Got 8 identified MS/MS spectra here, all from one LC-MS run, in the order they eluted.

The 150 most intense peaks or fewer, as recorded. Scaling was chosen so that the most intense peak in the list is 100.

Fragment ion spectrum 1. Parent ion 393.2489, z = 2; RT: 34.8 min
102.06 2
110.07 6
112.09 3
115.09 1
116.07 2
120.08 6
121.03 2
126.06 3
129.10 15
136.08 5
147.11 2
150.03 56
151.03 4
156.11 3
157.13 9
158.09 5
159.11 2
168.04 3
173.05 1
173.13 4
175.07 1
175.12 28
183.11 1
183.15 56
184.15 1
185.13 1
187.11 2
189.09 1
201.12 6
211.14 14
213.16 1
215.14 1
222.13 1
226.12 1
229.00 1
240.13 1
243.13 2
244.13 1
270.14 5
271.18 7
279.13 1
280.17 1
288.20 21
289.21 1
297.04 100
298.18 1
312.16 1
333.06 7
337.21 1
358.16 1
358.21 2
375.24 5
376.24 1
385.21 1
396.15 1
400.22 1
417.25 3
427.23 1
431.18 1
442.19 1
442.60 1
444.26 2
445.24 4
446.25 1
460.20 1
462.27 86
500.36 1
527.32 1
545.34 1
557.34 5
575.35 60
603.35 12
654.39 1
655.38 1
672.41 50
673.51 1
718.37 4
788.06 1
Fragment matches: 175.12 is y1+ +R | 288.20 is y2+ +I | 375.24 is y3+ +S | 462.27 is y4+ +S | 575.35 is y5+ +I | 672.41 is y6+ +P | 211.14 is b2+ +LP | 158.09 is y1-NH3+ | 271.18 is y2-NH3+ | 358.21 is y3-NH3+ | 444.26 is y4-H2O+ | 445.24 is y4-NH3+ | 557.34 is y5-H2O+ | 655.38 is y6-NH3+ | 183.15 is a2+ | 173.13 is IS-CO internal | 175.07 is SS internal | 183.11 is IS-H2O internal | 201.12 is IS internal | 280.17 is PIS-H2O internal | 298.18 is PIS internal | 385.21 is PISS internal | 112.09 is imm(R-NH3) | 184.15 is a2+ M+1 | 289.21 is y2+ M+1 | 376.24 is y3+ M+1 | 446.25 is y4-NH3+ M+1
Suggested sequence: LPISSIR
Certainty: 0.99

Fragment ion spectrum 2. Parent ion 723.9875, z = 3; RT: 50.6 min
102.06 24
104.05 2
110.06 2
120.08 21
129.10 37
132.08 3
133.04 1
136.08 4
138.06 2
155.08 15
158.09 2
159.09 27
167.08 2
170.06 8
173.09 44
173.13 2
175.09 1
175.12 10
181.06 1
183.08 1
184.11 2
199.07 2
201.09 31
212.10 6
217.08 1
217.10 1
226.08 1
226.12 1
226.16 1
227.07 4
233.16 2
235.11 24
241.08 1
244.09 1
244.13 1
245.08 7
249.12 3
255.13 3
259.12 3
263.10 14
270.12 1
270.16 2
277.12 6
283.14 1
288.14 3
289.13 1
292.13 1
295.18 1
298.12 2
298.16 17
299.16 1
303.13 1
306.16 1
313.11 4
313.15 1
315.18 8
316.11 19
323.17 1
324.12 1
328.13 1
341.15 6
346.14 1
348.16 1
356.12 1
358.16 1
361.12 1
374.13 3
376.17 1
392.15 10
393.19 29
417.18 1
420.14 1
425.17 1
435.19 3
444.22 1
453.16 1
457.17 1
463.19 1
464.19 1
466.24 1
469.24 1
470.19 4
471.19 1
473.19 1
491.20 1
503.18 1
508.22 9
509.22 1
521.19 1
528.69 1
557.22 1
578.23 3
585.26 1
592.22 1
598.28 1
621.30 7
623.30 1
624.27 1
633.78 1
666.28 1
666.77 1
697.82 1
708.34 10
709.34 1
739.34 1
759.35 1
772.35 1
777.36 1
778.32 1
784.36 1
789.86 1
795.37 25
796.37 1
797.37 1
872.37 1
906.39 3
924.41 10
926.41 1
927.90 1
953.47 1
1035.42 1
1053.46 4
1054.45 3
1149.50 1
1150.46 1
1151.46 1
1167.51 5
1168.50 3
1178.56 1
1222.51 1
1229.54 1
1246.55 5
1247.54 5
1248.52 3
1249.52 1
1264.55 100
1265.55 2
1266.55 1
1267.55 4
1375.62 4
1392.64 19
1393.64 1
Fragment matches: 175.12 is y1+ +R | 306.16 is y2+ +M | 393.19 is y3+ +S | 508.22 is y4+ +D | 621.30 is y5+ +L | 708.34 is y6+ +S | 795.37 is y7+ +S | 924.41 is y8+ +E | 1053.46 is y9+ +E | 1264.55 is y11+ +PN | 1392.64 is y12+ +K | 789.86 is y13++ +W | 201.09 is b2+ +AE | 316.11 is b3+ +D | 592.22 is b5+ +FE | 158.09 is y1-NH3+ | 289.13 is y2-NH3+ | 376.17 is y3-NH3+ | 491.20 is y4-NH3+ | 777.36 is y7-H2O+ | 1149.50 is y10-H2O+ | 1150.46 is y10-NH3+ | 624.27 is y11-NH3++ | 1375.62 is y12-NH3+ | 183.08 is b2-H2O+ | 173.09 is a2+ | 184.11 is PN-CO internal | 199.07 is ES-H2O internal | 212.10 is PN internal | 217.08 is ES internal | 226.08 is NE-H2O internal | 226.16 is KP internal | 227.07 is ED-H2O internal | 235.11 is DF-CO internal | 244.09 is NE internal | 245.08 is ED internal | 249.12 is FE-CO internal | 263.10 is DF internal | 277.12 is FE internal | 315.18 is WK internal | 341.15 is PNE internal | 374.13 is EDF-H2O internal | 392.15 is EDF internal | 444.22 is EWK internal | 469.24 is KPNE internal | 470.19 is PNEE internal | 521.19 is EDFE internal | 557.22 is PNEES internal | 578.23 is DFEW internal | 102.06 is imm(E) | 104.05 is imm(M) | 120.08 is imm(F) | 159.09 is imm(W) | 471.19 is PNEE internal M+1 | 509.22 is y4+ M+1 | 709.34 is y6+ M+1 | 796.37 is y7+ M+1 | 1151.46 is y10-NH3+ M+1 | 1265.55 is y11+ M+1 | 1266.55 is y11+ M+2 | 1393.64 is y12+ M+1
Suggested sequence: AEDFEWKPNEESSLDSMR
Certainty: 0.99

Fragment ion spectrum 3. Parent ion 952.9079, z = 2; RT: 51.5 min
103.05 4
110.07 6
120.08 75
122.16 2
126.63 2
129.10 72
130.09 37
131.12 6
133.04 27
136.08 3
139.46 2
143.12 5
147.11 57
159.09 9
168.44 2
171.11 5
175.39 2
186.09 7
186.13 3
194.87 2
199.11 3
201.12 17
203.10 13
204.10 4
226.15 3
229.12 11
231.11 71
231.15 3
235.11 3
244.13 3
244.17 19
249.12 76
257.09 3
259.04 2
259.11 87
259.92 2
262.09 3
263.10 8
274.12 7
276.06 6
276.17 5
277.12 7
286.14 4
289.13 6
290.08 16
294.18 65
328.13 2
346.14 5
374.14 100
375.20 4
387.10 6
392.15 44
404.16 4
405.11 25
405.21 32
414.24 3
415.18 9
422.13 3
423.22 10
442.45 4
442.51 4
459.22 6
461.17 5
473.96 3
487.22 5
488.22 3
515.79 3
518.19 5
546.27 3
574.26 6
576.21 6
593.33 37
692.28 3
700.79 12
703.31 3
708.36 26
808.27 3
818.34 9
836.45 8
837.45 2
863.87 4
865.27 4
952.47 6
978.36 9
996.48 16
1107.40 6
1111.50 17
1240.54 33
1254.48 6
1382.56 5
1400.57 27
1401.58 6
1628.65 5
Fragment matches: 147.11 is y1+ +K | 294.18 is y2+ +F | 423.22 is y3+ +E | 593.33 is y5+ +GI | 708.36 is y6+ +D | 836.45 is y7+ +K | 996.48 is y8+ +C[Carbamidomethyl] | 1111.50 is y9+ +D | 1240.54 is y10+ +E | 1400.57 is y11+ +C[Carbamidomethyl] | 700.79 is y11++ | 277.12 is b2+ +EF | 392.15 is b3+ +D | 129.10 is y1-H2O+ | 130.09 is y1-NH3+ | 276.17 is y2-H2O+ | 405.21 is y3-H2O+ | 1382.56 is y11-H2O+ | 692.28 is y11-NH3++ | 259.11 is b2-H2O+ | 374.14 is b3-H2O+ | 487.22 is b4-H2O+ | 249.12 is a2+ | 143.12 is GI-CO internal | 171.11 is GI internal | 201.12 is DL-CO internal | 229.12 is DL internal | 235.11 is FD-CO internal | 244.13 is KD internal | 262.09 is C[Carbamidomethyl]E-CO internal | 263.10 is FD internal | 274.12 is LC[Carbamidomethyl] internal | 276.06 is DC[Carbamidomethyl] internal | 286.14 is DGI internal | 289.13 is C[Carbamidomethyl]K internal | 290.08 is C[Carbamidomethyl]E internal | 387.10 is C[Carbamidomethyl]ED-H2O internal | 404.16 is DC[Carbamidomethyl]K internal | 405.11 is C[Carbamidomethyl]ED internal | 415.18 is DGIE internal | 518.19 is DLC[Carbamidomethyl]E internal | 120.08 is imm(F) | 133.04 is imm(C(cam)) | 488.22 is b4-H2O+ M+1 | 837.45 is y7+ M+1 | 1401.58 is y11+ M+1
Suggested sequence: EFDLC[Carbamidomethyl]EDC[Carbamidomethyl]KDGIEFK
Certainty: 0.99

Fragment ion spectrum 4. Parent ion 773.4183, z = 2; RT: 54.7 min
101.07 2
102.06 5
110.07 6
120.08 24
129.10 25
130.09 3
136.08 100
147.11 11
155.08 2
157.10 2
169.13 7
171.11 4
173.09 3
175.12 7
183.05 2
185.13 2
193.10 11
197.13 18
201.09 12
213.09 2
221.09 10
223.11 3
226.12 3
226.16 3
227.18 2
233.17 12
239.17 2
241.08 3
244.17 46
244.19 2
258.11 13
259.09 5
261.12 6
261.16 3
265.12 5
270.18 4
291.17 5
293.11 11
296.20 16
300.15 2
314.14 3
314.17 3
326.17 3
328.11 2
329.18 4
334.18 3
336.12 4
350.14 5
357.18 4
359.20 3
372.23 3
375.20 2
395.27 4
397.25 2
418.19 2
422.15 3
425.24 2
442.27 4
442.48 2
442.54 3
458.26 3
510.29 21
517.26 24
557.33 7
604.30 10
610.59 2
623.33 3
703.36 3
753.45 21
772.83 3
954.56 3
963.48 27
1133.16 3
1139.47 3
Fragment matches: 147.11 is y1+ +K | 291.17 is y3+ +SG | 517.26 is y5+ +PE | 604.30 is y6+ +S | 703.36 is y7+ +V | 963.48 is y9+ +PY | 201.09 is b2+ +AE | 258.11 is b3+ +G | 357.18 is b4+ +V | 129.10 is y1-H2O+ | 130.09 is y1-NH3+ | 173.09 is a2+ | 329.18 is a4+ | 270.18 is GVL internal | 314.14 is SPE internal | 102.06 is imm(E) | 136.08 is imm(Y)
Suggested sequence: AEGVLLPYVSPESGK
Certainty: 0.95
Likely interfering peptide: IGYEESLPVVVDPK [z=2] - 171.11 is b2+ | 244.17 is y2+ | 334.18 is b3+ | 359.20 is y3+ | 458.26 is y4+ | 557.33 is y5+ | 753.45 is y7+

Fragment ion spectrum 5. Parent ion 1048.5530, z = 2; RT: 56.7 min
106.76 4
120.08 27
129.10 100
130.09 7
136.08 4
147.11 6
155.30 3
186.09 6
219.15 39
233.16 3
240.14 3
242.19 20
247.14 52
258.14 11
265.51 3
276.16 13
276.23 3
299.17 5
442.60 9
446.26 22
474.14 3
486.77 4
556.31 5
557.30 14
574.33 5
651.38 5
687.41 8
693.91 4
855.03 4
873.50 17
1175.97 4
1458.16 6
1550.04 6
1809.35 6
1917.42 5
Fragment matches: 147.11 is y1+ +K | 276.16 is y2+ +E | 446.26 is y4+ +GI | 574.33 is y5+ +Q | 687.41 is y6+ +I | 873.50 is y8+ +SV | 247.14 is b2+ +VF | 129.10 is y1-H2O+ | 130.09 is y1-NH3+ | 258.14 is y2-H2O+ | 556.31 is y5-H2O+ | 219.15 is a2+ | 186.09 is QG internal | 242.19 is LK internal | 299.17 is IQG internal | 120.08 is imm(F) | 136.08 is imm(Y)
Suggested sequence: VFLKYDDNEVSVIQGIEK
Certainty: 0.90

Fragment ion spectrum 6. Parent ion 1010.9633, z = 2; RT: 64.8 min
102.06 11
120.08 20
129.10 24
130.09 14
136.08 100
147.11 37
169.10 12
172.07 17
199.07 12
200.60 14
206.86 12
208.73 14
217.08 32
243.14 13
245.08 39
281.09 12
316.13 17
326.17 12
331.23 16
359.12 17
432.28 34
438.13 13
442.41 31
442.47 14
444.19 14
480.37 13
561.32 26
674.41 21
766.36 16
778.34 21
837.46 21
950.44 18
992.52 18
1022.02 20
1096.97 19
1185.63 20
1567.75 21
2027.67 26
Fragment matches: 147.11 is y1+ +K | 331.23 is y3+ +AL | 432.28 is y4+ +T | 561.32 is y5+ +E | 674.41 is y6+ +I | 837.46 is y7+ +Y | 245.08 is b2+ +DE | 359.12 is b3+ +N | 129.10 is y1-H2O+ | 130.09 is y1-NH3+ | 217.08 is a2+ | 172.07 is NG internal | 243.14 is IE internal | 316.13 is NGGS internal | 102.06 is imm(E) | 136.08 is imm(Y)
Suggested sequence: DENGGSYGGPSYYIETALK
Certainty: 0.90

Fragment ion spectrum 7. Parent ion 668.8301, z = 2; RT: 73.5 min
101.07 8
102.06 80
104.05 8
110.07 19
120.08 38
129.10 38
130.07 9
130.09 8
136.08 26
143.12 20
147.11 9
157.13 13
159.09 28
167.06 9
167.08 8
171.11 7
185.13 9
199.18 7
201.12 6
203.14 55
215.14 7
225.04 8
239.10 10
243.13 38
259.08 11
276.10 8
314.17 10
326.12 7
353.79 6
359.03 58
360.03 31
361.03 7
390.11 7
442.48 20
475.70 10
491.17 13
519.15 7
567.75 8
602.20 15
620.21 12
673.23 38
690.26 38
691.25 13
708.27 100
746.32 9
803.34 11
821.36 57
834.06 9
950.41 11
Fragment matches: 203.14 is y2+ +IA | 276.10 is b2+ +QM[Oxidation] | 708.27 is b6+ | 821.36 is b7+ +L | 950.41 is b8+ +E | 185.13 is y2-H2O+ | 259.08 is b2-NH3+ | 390.11 is b3-NH3+ | 519.15 is b4-NH3+ | 620.21 is b5-NH3+ | 690.26 is b6-H2O+ | 691.25 is b6-NH3+ | 803.34 is b7-H2O+ | 101.07 is a1+ | 314.17 is ALE internal | 102.06 is imm(E) | 104.05 is imm(M)
Suggested sequence: QM[Oxidation]METALEAIIA
Certainty: 0.85
Also possible: QMM[Oxidation]ETALEAIIA [0.05]

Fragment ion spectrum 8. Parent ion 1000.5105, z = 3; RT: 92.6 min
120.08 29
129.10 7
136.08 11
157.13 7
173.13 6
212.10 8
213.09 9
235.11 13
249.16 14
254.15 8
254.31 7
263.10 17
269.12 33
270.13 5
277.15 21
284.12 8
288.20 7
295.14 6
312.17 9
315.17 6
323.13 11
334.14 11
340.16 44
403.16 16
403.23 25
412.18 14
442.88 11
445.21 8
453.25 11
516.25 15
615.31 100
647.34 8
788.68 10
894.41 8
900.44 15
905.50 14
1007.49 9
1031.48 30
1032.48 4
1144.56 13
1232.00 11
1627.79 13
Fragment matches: 403.23 is y4+ | 615.31 is y6+ +PD | 900.44 is y9+ +ADV | 1031.48 is y10+ +M | 516.25 is y10++ | 1144.56 is y11+ +I | 263.10 is b2+ +DF | 334.14 is b3+ +A | 647.34 is b6+ +SLL | 129.10 is y1-H2O+ | 315.17 is y3-NH3+ | 403.16 is b4-H2O+ | 235.11 is a2+ | 212.10 is PN internal | 213.09 is PD internal | 269.12 is PNG internal | 284.12 is PDA internal | 340.16 is PNGA internal | 412.18 is PDAQ internal | 453.25 is PNGAI internal | 120.08 is imm(F) | 270.13 is PNG internal M+1 | 1032.48 is y10+ M+1
Suggested sequence: DFASLLQDTDILALPNGAIMADVPDAQGK
Certainty: 0.90

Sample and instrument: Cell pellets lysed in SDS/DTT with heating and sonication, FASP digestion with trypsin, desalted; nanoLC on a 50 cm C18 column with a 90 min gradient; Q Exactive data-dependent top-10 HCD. Conditions of this sample: material: cell pellet. The digest was prepared with trypsin. Note that the instrument was Q Exactive.